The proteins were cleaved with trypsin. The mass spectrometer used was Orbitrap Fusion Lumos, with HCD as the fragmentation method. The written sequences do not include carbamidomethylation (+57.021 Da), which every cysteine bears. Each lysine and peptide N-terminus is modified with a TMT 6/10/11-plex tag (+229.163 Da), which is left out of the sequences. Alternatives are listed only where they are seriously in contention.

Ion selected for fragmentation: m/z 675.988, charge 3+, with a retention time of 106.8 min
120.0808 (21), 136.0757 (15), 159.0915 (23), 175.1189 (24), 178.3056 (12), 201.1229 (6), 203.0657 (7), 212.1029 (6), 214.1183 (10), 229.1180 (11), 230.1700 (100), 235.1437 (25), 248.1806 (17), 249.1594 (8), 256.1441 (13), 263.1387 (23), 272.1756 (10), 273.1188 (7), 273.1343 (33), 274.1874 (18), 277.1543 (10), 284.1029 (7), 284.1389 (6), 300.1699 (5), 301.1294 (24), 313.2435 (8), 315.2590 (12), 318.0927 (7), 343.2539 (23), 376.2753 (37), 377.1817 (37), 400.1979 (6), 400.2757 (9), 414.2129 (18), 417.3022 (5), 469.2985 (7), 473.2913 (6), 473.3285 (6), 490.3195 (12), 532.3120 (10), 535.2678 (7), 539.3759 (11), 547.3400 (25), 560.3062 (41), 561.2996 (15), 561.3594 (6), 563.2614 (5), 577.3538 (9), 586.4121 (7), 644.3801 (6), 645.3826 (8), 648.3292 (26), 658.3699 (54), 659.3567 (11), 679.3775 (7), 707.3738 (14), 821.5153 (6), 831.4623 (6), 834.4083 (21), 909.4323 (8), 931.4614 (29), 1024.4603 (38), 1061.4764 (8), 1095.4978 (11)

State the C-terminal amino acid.
That is arginine (R).

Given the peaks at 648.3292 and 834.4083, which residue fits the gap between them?
The step is 186.0791; tryptophan (W) has residue mass 186.0793 and matches it.

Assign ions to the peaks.
120.0808 Imm-F; 159.0915 Imm-W; 175.1189 y1+; 230.1700 tag ion; 273.1188 y2-NH3+; 315.2590 a1+; 318.0927 int SDD; 343.2539 b1+; 400.2757 b2+; 532.3120 a3+; 560.3062 b3+; 561.2996 y5+; 648.3292 y6+; 679.3775 a4+; 707.3738 b4+; 834.4083 y7+; 909.4323 b6+; 931.4614 y8+; 1024.4603 b7+; 1095.4978 b8+

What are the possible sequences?
LGCFSDDAPWSGTLDR [99%]

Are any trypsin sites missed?
It has none.

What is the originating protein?
Pancreatic triacylglycerol lipase (Pnlip, Q6P8U6), residues 24 to 39; it is shared, with other genes numbering 1.

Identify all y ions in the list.
y1, y5, y6, y7 and y8.

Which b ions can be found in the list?
b1, b2, b3, b4, b6, b7 and b8.